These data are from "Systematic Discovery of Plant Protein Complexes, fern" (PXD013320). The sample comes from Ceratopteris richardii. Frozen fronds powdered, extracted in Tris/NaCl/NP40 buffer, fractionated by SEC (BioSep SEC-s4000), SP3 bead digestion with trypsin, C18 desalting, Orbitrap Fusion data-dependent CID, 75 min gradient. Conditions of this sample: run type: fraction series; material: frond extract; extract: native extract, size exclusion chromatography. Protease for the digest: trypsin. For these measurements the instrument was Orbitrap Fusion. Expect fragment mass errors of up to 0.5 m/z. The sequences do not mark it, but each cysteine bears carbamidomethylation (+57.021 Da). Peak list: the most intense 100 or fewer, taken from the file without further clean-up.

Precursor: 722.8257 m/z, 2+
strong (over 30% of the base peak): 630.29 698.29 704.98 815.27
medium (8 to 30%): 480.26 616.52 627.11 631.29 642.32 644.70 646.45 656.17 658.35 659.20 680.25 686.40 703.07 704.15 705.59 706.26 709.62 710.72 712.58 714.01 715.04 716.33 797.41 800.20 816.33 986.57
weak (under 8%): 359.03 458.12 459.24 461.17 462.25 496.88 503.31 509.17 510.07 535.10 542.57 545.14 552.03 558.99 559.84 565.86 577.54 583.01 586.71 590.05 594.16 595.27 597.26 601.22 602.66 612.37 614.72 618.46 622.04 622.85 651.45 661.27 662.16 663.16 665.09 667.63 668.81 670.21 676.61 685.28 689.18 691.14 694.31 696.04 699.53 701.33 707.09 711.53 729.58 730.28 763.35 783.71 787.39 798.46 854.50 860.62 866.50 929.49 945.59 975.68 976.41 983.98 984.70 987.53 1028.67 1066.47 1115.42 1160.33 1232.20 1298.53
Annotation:
630.29	y6
800.20	y8
929.49	y9
986.57	y10
1115.42	y11
658.35	y13++
459.24	b4
716.33	b7
815.27	b8
612.37	y6-H2O
627.11	b6-H2O
698.29	b7-H2O
797.41	b8-H2O
714.01	parent-H2O++
631.29	y6 isotope
798.46	b8-H2O isotope
816.33	b8 isotope
987.53	y10 isotope
Match: EAEEGEAVPADAEK (0.99)
Chemical formula: C59H93N15O27; Error: +0.2 ppm; Cleavages seen: 7 of 13; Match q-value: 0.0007; Species: Ceratopteris richardii; Neutral mass: 1443.637 Da; Order taken from the database: A2-E3, P9-K14